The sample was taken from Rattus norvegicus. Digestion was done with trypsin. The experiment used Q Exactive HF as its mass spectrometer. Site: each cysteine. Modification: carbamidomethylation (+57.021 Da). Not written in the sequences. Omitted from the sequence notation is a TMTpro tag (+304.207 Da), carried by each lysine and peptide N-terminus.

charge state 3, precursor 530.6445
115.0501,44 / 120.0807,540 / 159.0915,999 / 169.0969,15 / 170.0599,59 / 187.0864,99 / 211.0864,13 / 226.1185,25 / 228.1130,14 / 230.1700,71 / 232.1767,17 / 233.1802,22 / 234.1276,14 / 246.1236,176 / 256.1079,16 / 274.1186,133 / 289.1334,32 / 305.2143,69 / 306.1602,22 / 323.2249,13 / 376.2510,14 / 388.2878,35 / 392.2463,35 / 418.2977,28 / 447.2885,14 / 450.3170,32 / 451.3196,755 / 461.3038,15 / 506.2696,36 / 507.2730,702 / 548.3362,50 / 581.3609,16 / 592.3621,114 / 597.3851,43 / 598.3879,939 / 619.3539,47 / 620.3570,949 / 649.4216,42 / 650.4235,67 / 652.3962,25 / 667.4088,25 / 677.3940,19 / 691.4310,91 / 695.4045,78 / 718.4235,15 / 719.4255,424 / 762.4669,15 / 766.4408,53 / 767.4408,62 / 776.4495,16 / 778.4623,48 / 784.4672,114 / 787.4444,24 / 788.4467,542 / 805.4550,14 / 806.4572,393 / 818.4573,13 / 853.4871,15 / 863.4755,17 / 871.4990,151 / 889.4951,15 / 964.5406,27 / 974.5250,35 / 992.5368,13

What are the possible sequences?
1) SDLVSWFK (99%)

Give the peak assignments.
[(159.0915, "immonium W"), (620.3570, "b3"), (598.3879, "y2"), (451.3196, "y1"), (507.2730, "b2"), (788.4467, "b5-H2O"), (120.0807, "immonium F"), (719.4255, "b4"), (806.4572, "b5"), (246.1236, "internal SW-CO"), (871.4990, "y4"), (274.1186, "internal SW"), (784.4672, "y3"), (592.3621, "a3"), (691.4310, "a4"), (305.2143, "whole tag"), (767.4408, "y3-NH3"), (778.4623, "a5"), (974.5250, "b6-H2O"), (392.2463, "b1"), (964.5406, "a6"), (581.3609, "y2-NH3"), (256.1079, "internal SW-H2O"), (853.4871, "y4-H2O"), (992.5368, "b6")]

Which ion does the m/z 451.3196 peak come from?
m/z 451.3196 is labelled y1, which refers to the last residue (K), charge 1+.